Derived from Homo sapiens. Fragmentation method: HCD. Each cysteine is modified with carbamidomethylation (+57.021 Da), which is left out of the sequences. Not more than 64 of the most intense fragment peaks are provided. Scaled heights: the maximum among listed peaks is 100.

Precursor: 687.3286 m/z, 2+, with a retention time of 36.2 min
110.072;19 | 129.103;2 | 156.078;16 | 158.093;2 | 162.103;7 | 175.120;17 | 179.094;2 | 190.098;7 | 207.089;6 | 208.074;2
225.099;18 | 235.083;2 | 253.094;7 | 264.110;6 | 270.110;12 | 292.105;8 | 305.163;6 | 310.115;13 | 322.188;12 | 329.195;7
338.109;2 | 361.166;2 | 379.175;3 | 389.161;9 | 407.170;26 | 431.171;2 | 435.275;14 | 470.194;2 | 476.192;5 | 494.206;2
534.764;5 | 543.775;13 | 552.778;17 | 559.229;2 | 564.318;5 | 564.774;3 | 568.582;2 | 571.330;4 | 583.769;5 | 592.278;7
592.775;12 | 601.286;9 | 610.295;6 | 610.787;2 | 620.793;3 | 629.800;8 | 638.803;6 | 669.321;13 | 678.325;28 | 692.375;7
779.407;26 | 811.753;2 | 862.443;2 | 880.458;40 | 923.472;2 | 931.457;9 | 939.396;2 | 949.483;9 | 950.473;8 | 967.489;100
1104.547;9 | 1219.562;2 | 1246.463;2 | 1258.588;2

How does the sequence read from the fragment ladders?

The uncharged mass of the precursor at m/z 687.3286 (2+) is 1372.643 Da.

Series: y; read from: C-terminus; start: water plus a proton (19.018):
y1 175.120: +156.102 = R
y2 322.188: +147.068 = F
y3 435.275: +113.087 = L/I
y4 564.318: +129.043 = E
y5 692.375: +128.057 = Q
y6 779.407: +87.032 = S
y7 880.458: +101.051 = T
y8 967.489: +87.031 = S
y9 1104.547: +137.058 = H
MH+ - last y ion: 269.10 = an unread stretch

b-ion series, N-terminus onward, starting at 1.007 (a proton):
b? 270.110: +269.103 = an unread stretch
b? 407.170: +137.060 = H
b? 494.206: +87.036 = S
b? 939.396: +445.190 = an unread stretch
Step from the last b ion to MH+ less water: 416.24 = an unread stretch

From these steps alone: <gap 269.103>HSTSQELFR. Read L as L or I.

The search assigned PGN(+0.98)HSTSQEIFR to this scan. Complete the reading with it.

269.103 Da is PGN(+0.98), whose residues add up to 269.101.
The peptide's calculated mass is 1372.637 Da.

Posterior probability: 99%
Fragment assignments: y8 (967.489) | y7 (880.458) | p-H2O^2 (678.325) | b4 (407.170) | y6 (779.407) | imm. H (110.072) | int. HS (225.099) | y9^2 (552.778) | y1 (175.120) | y3 (435.275) | int. GN(+0.98)H (310.115) | y9-H2O^2 (543.775) | b3 (270.110) | y2 (322.188) | y9 (1104.547) | b4-H2O (389.161) | y8-H2O (949.483) | y10-H2O^2 (601.286) | y8-NH3 (950.473) | y11-H2O^2 (629.800) | int. N(+0.98)H (253.094) | y5 (692.375) | y10^2 (610.295) | int. HS-H2O (207.089) | y11^2 (638.803) | y2-NH3 (305.163) | y4 (564.318) | b5-H2O (476.192) | a4 (379.175) | y7-H2O (862.443) | y1-NH3 (158.093) | b9 (939.396) | b5 (494.206) | y11-H2O (1258.588) | b9^2 (470.194)